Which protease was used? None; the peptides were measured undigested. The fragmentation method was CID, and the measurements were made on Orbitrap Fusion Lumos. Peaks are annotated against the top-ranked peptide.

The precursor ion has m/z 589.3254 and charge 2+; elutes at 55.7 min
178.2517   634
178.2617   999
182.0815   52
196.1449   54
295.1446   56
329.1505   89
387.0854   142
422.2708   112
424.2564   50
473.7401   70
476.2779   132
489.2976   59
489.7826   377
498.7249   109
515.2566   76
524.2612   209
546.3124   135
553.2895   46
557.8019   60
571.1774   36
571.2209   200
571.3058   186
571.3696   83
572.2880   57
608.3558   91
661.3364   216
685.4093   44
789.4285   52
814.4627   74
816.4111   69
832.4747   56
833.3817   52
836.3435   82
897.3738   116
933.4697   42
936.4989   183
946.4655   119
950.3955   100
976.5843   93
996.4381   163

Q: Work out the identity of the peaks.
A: 182.0815 y1 +Y, 329.1505 y2 +F, 661.3364 y5 +GKF, 789.4285 y6 +K, 936.4989 y7 +F, 685.4093 b6-NH3, 832.4747 b7-NH3, 489.7826 b8-H2O(2+)

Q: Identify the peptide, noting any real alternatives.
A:
  QLFKGKFFY (confident)

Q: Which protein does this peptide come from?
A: Voltage-dependent R-type calcium channel subunit alpha-1E (CACNA1E, Q15878), residues 1309 to 1317; the same sequence is also encoded elsewhere (other genes: 1).

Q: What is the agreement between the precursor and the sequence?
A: theoretical_mz=589.3239; error=+2.6 ppm.